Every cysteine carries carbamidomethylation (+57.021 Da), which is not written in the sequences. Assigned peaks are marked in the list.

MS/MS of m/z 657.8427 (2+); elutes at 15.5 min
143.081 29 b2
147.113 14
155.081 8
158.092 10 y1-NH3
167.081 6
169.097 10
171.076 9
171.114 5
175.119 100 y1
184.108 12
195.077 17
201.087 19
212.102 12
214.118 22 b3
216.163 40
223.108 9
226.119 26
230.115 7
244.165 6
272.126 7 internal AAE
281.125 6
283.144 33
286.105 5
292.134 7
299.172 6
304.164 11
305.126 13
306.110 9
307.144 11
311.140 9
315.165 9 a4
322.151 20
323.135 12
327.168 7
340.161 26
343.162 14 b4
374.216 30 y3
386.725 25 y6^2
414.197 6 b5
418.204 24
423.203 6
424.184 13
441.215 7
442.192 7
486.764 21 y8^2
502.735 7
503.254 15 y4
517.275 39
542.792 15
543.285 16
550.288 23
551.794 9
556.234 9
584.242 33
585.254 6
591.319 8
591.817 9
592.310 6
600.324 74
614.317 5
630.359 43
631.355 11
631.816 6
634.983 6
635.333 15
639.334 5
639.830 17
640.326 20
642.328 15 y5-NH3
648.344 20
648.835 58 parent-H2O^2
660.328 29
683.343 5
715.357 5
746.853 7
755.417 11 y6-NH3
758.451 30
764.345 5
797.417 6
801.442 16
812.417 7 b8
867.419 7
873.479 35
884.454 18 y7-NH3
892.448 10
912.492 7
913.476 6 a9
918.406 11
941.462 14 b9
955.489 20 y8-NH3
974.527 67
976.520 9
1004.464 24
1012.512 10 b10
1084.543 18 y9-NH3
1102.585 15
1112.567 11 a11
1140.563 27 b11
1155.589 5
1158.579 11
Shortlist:
  AAAEAELREAQR 99%
Modified residues: none
Molecular formula: C53H91N19O20
Calculated monoisotopic mass: 1313.6688 Da
Precursor mass error: +1.6 ppm
Matched intensity: 31%
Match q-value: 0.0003
Source protein: Laminin subunit alpha-5 (LAMA5, A0A3Q1MA79)
Taxon: Bos taurus
Measured neutral mass: 1313.671 Da
Order not shown by the fragments: L7-R8

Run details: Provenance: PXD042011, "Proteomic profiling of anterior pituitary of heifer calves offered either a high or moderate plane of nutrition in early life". Organism: Bos taurus. Sample details: material: anterior pituitary; time: 21 weeks of age. Proteins were subjected to digestion with trypsin. Spectra were recorded on Q Exactive HF using HCD fragmentation.